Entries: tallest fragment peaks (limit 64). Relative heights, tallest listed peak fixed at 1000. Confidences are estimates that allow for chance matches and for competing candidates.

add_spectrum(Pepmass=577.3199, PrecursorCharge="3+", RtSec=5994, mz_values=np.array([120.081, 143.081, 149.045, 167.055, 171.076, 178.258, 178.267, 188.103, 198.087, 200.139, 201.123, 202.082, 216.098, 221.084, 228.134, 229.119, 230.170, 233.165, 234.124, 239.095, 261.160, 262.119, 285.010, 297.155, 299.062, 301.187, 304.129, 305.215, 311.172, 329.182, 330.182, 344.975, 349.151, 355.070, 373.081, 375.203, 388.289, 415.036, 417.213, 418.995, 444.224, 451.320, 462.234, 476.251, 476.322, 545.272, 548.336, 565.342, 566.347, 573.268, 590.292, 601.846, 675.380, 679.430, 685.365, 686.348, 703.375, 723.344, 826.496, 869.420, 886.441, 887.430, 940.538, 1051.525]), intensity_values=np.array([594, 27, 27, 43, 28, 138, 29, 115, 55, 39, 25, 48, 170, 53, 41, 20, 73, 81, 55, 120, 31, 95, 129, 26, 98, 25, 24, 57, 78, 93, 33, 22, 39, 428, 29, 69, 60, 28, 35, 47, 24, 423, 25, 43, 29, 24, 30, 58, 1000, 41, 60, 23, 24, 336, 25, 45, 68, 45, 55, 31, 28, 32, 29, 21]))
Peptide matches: {"NTLFNLSNFLDK(tmtpro)": "99%"}
Chemical formula: C73[13C]7H125N17[15N]2O23
Mass error: +0.4 ppm
Cleavages seen: 10 of 11
Assigned peaks: y1 +K(tmtpro) at 451.320 | y2 +D at 566.347 | y3 +L at 679.430 | y4 +F at 826.496 | y5 +N at 940.538 | b2 +NT at 216.098 | b3 +L at 329.182 | b4 +F at 476.251 | b5 +N at 590.292 | b6 +L at 703.375 | b9 +SNF at 1051.525 | y2-H2O at 548.336 | b2-H2O at 198.087 | b3-H2O at 311.172 | b5-NH3 at 573.268 | b6-H2O at 685.365 | b6-NH3 at 686.348 | b8-H2O at 886.441 | b8-NH3 at 887.430 | a2 at 188.103 | a3 at 301.187 | a6 at 675.380 | int(NL-CO) at 200.139 | int(LS) at 201.123 | int(SN) at 202.082 | int(NL) at 228.134 | int(LD) at 229.119 | int(LF-CO) at 233.165 | int(FN-CO) at 234.124 | int(LF) at 261.160 | int(FN) at 262.119 | int(SNF) at 349.151 | int(LFN) at 375.203 | int(FNLS) at 462.234 | Imm-F at 120.081 | tag ion at 305.215

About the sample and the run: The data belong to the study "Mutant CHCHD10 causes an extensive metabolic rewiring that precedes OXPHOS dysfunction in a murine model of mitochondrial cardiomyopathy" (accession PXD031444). The sample was obtained from Mus musculus. Conditions of this sample: material: heart. Peptides were produced with trypsin as the protease. Recorded with HCD fragmentation (instrument: Orbitrap Fusion Lumos).